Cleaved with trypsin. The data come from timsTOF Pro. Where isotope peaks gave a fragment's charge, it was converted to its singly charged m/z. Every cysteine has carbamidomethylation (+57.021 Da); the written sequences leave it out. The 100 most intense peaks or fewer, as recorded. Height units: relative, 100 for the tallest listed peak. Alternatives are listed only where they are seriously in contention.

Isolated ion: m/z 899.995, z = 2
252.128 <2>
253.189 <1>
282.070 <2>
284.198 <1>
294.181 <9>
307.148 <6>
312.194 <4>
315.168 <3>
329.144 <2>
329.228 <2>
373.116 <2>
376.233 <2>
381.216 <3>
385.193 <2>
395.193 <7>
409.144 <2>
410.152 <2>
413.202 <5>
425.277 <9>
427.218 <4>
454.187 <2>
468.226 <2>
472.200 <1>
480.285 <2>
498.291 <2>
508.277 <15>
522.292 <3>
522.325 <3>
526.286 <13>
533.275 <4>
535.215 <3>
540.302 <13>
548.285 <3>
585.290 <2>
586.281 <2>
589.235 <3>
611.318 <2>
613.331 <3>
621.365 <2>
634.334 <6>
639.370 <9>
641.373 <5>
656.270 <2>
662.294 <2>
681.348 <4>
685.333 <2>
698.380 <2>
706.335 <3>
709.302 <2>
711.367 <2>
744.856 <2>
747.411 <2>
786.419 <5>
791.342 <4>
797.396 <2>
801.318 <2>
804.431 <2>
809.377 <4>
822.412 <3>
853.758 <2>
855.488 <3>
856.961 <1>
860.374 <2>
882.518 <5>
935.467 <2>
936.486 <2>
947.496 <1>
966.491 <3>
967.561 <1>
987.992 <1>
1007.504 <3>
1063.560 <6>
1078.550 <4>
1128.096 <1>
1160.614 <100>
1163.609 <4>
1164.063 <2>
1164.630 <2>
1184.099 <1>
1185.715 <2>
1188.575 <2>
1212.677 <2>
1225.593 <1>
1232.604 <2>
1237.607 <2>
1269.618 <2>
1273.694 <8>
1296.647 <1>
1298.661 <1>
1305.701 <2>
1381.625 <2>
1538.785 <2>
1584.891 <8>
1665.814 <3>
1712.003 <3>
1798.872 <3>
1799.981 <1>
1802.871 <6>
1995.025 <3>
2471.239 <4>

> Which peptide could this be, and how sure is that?
DVPTILPPGFTIGAICK (confidence 99%)

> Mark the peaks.
548.285 y5+ | 1063.560 y10+ | 1160.614 y11+ | 1273.694 y12+ | 1584.891 y15+ | 413.202 b4+ | 526.286 b5+ | 639.370 b6+ | 395.193 b4-H2O+ | 508.277 b5-H2O+ | 621.365 b6-H2O+ | 498.291 a5+ | 294.181 internal PTI-H2O | 312.194 internal PTI | 425.277 internal PTIL | 522.325 internal PTILP | 613.331 internal PPGFTI